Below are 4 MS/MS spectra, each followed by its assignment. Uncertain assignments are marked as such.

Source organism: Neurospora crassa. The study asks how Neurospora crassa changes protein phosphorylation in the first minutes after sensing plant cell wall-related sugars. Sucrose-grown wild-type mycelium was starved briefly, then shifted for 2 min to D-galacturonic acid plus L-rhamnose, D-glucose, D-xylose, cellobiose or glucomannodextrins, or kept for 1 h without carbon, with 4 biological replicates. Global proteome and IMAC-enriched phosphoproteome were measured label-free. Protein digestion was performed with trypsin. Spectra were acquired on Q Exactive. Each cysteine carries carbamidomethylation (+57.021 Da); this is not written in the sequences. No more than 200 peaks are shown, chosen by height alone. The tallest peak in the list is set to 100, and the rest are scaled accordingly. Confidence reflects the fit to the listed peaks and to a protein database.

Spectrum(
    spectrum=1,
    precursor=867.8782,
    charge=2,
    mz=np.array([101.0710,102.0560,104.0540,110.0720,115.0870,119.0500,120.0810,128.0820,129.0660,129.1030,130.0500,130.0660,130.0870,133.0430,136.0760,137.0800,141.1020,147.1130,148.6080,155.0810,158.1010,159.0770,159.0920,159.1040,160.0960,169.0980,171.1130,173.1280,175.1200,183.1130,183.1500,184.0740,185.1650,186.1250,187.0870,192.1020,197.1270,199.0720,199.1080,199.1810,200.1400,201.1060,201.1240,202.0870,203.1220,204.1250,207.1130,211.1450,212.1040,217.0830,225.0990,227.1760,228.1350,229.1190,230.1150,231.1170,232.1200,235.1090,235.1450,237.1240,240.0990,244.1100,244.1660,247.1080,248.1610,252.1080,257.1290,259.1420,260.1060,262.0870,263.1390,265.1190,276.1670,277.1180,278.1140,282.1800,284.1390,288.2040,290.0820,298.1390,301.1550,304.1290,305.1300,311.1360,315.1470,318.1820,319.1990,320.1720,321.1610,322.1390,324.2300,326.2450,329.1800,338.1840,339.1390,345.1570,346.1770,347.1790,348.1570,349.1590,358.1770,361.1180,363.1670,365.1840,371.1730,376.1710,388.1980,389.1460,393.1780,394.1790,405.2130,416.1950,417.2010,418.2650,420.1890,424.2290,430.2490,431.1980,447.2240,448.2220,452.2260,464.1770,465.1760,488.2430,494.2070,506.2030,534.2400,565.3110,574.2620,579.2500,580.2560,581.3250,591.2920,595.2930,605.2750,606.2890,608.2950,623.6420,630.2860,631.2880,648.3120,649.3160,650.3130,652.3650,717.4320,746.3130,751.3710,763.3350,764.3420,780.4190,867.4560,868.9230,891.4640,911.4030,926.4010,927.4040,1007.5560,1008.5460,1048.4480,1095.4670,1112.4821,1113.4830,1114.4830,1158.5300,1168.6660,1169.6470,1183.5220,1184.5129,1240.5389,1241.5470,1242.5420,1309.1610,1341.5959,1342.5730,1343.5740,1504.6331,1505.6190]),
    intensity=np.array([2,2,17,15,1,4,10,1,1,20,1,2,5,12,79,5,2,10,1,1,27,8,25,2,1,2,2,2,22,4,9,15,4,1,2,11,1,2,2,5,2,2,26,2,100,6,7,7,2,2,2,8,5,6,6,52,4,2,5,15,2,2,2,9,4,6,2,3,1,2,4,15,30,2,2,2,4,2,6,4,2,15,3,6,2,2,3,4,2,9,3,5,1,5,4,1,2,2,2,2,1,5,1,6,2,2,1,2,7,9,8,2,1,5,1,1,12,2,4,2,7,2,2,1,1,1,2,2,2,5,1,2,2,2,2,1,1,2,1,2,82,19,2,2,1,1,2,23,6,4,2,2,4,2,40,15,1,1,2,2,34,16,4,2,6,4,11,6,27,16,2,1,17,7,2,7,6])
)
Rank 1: MVYTGAWYDGWETR
Estimated probability: 0.99
Alternative assignments: none in contention
Modified residues: none; Precursor error: -5.2 ppm; Precursor neutral mass: 1733.742 Da
Peak assignments:
ion	m/z
GA-CO internal	101.07
imm. E	102.06
imm. M	104.05
GA internal	129.07
imm. Y	136.08
imm. Y+i	137.08
TG internal	159.08
imm. W	159.09
imm. W+i	160.10
y1	175.12
a2	203.12
a2+i	204.13
TGA-H2O internal	212.10
TGA internal	230.12
b2	231.12
b2+i	232.12
VY-CO internal	235.15
YT-CO internal	237.12
GW internal	244.11
YT-H2O internal	247.11
y2-NH3	259.14
VY internal	263.14
YT internal	265.12
y2	276.17
YTG-H2O internal	304.13
YTG-H2O internal+i	305.13
GAW internal	315.15
YTG internal	322.14
b3-H2O	376.17
YTGA internal	393.18
b3	394.18
y3	405.21
TGAW internal	416.20
WYD internal	465.18
b5-H2O	534.24
y4-NH3	574.26
y4	591.29
b6-H2O	605.28
y5-NH3	631.29
y5	648.31
y5+i	649.32
y6-NH3	746.31
y6	763.34
y6+i	764.34
y7	926.40
y7+i	927.40
y8-NH3	1095.47
y8	1112.48
y8+i	1113.48
y8+2i	1114.48
y9	1183.52
y10	1240.54
y10+i	1241.55
y10+2i	1242.54
y11	1341.60
y12	1504.63

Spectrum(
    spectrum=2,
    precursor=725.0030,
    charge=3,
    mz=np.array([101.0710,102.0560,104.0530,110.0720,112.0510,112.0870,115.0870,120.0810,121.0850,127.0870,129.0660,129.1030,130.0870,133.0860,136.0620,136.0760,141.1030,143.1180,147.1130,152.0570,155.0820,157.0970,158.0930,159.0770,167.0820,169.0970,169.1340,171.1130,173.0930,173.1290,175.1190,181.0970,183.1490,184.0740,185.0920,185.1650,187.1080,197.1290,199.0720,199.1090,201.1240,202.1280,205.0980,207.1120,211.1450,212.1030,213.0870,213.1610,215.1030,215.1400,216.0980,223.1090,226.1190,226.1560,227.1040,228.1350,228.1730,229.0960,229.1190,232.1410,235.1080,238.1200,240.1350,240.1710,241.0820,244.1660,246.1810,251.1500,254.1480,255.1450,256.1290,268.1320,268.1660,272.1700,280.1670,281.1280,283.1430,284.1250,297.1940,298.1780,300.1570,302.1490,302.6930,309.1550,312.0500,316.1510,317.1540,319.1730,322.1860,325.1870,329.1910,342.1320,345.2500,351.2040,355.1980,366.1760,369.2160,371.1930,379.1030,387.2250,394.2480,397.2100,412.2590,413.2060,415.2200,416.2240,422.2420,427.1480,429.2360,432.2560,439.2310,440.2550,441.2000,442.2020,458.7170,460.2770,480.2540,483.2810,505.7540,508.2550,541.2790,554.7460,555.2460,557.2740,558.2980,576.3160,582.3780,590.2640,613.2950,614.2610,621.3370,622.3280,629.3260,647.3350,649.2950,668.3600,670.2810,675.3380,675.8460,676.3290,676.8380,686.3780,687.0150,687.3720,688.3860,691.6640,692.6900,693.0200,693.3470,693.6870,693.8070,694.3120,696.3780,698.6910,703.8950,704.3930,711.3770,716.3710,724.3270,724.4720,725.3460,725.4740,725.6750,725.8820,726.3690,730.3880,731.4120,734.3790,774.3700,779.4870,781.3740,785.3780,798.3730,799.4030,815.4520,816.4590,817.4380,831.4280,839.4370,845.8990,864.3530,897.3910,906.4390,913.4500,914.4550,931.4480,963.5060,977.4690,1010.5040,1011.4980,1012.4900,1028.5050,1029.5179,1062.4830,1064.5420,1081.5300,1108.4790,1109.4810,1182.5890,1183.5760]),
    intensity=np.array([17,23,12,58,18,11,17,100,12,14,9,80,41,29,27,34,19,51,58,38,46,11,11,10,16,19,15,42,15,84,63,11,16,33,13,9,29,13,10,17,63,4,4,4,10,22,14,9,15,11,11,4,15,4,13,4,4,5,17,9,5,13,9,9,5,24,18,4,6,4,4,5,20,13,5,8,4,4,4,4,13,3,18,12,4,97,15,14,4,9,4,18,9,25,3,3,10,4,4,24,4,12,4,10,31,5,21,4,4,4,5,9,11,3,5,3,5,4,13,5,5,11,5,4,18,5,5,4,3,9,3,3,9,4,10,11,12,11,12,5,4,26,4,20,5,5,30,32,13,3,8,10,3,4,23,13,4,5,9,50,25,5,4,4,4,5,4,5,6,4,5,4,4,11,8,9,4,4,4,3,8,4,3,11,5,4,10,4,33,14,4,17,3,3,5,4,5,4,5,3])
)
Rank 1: SLDVIPGLTAPNST[Phospho]AGS[Phospho]ISGR
Estimated probability: 0.45
Alternative assignments: SLDVIPGLTAPNS[Phospho]TAGS[Phospho]ISGR (0.30); SLDVIPGLT[Phospho]APNSTAGS[Phospho]ISGR (0.05)
These differ only in where the modification sits.
Precursor neutral mass: 2171.987 Da
Peak assignments, taking the likeliest candidate:
ion	m/z
imm. R-NH3	112.09
y1-NH3	158.09
a2	173.13
y1	175.12
b2	201.12
b2+i	202.13
y2	232.14
y3-NH3	302.15
b3	316.15
b3+i	317.15
y3	319.17
a4	387.23
b4-H2O	397.21
b4	415.22
b4+i	416.22
y4	432.26
y11-H3PO4(2+)	554.75
y11-H3PO4(2+)+i	555.25
y6-H3PO4	558.30
y12-H3PO4(2+)	590.26
y16-H3PO4(2+)	774.37
y9-H3PO4	897.39
y11-H3PO4	1108.48
y11-H3PO4+i	1109.48

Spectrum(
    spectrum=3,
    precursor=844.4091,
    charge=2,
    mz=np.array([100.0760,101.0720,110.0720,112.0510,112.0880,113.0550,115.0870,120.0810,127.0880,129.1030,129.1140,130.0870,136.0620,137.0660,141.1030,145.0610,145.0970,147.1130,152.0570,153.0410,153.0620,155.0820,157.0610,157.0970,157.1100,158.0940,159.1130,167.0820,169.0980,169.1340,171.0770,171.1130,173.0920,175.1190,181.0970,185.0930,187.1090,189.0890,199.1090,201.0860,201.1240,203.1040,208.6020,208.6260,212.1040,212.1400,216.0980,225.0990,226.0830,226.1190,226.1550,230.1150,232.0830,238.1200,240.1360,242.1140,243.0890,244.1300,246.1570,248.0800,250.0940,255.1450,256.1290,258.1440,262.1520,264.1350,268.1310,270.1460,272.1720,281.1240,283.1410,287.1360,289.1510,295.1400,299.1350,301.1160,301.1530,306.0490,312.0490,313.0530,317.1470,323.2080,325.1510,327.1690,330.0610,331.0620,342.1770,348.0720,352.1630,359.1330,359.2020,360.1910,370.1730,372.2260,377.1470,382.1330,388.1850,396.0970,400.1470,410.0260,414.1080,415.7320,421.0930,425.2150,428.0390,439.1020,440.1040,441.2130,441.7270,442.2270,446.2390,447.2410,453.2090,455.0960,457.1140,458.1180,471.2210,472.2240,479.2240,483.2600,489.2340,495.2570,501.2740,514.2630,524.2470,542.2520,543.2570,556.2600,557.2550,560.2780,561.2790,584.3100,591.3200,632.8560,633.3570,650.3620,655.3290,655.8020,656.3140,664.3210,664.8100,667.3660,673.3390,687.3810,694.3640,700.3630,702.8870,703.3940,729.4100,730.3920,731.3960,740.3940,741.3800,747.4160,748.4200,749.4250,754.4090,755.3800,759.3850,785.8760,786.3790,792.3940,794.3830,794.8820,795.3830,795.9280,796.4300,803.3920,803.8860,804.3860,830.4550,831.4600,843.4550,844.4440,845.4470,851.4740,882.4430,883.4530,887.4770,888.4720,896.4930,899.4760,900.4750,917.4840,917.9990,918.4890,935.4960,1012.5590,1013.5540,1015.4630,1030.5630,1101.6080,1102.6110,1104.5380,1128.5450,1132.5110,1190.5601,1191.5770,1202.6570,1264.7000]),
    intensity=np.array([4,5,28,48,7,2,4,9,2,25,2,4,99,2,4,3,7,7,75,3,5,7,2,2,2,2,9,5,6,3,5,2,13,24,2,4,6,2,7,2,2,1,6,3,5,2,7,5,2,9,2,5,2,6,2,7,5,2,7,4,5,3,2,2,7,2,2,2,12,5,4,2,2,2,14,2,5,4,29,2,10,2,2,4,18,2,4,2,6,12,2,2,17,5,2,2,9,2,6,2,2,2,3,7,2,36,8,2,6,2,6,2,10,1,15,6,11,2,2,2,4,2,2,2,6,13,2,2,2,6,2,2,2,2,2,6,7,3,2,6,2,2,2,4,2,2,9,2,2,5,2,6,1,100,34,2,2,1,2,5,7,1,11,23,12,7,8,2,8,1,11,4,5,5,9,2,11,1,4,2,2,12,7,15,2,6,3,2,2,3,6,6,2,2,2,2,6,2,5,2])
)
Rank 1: ATSGATAIST[Phospho]PPKYSR
Estimated probability: 0.85
Alternative assignments: ATSGATAIS[Phospho]TPPKYSR (0.10)
These differ only in where the modification sits.
Modified residues: phosphorylation on T10; Precursor error: +3.5 ppm; Precursor neutral mass: 1686.804 Da
Peak assignments, taking the likeliest candidate:
ion	m/z
imm. R-NH3	112.09
imm. R	129.11
a2	145.10
b2-H2O	155.08
y1-H2O	157.11
y1-NH3	158.09
b2	173.09
y1	175.12
GAT-H2O internal	212.10
SGA internal	216.10
ATA-H2O internal	226.12
GAT internal	230.12
b3-H2O	242.11
ATA internal	244.13
y2	262.15
a4	289.15
b4-H2O	299.14
GATA internal	301.15
b4	317.15
PPK internal	323.21
a5	360.19
b5-H2O	370.17
b5	388.19
y3	425.22
b6-H2O	471.22
b6-H2O+i	472.22
b6	489.23
b7-H2O	542.25
b7-H2O+i	543.26
y9-NH3(2+)	556.26
y5	650.36
y6-H2O	729.41
y6-NH3	730.39
y6-NH3+i	731.40
y6	747.42
y6+i	748.42
y6+2i	749.43
y7-H3PO4	830.46
y7-H3PO4+i	831.46
y8-H3PO4	917.48
y8-H3PO4+i	918.49
y8	1015.46
y9-H3PO4	1030.56
y10-H3PO4	1101.61
y10-H3PO4+i	1102.61
y9	1128.55
y11-H3PO4	1202.66

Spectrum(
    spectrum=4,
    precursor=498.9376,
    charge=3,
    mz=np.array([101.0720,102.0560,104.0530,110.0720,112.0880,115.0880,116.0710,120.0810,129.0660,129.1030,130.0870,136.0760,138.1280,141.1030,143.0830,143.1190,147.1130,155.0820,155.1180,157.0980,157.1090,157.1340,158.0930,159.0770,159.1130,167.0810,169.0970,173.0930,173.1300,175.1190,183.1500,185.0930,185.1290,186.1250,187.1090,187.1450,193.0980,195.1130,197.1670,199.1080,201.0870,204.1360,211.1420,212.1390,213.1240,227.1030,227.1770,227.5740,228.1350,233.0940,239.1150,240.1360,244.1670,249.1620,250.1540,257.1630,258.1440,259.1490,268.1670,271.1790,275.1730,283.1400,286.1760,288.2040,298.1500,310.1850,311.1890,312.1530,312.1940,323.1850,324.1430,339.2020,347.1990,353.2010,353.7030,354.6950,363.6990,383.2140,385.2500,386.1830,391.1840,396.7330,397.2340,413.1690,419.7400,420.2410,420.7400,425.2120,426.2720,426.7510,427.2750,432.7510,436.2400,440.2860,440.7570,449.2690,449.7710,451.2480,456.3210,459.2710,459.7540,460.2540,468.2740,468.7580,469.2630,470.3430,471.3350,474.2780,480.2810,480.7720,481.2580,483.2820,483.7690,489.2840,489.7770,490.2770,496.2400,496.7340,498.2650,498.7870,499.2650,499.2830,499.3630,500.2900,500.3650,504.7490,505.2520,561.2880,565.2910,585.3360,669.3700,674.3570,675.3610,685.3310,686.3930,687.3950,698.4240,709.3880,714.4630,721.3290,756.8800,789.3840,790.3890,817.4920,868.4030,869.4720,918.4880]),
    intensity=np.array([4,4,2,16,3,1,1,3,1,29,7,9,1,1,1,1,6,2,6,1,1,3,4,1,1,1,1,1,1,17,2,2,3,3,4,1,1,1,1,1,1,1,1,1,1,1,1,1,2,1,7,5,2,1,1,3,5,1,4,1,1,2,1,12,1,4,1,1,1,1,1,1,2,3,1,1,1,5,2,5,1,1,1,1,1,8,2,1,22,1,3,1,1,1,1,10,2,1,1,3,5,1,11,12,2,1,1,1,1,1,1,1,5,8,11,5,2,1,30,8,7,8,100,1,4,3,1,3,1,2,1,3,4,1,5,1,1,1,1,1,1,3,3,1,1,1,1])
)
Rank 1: KNQDHGTINLVQK
Estimated probability: 0.85
Alternative assignments: none in contention
Modified residues: none; Precursor error: -2.7 ppm; Precursor neutral mass: 1493.791 Da
Peak assignments:
ion	m/z
imm. Q	101.07
imm. H	110.07
y1-H2O	129.10
y1-NH3	130.09
y1	147.11
y4(2+)	244.17
y2-H2O	257.16
y2-NH3	258.14
y2-NH3+i	259.15
y2	275.17
b5(2+)	312.15
b3-H2O	353.20
b7(2+)	391.18
b9-NH3(2+)	496.24
b9(2+)	504.75
b9(2+)+i	505.25
b10(2+)	561.29
y6	714.46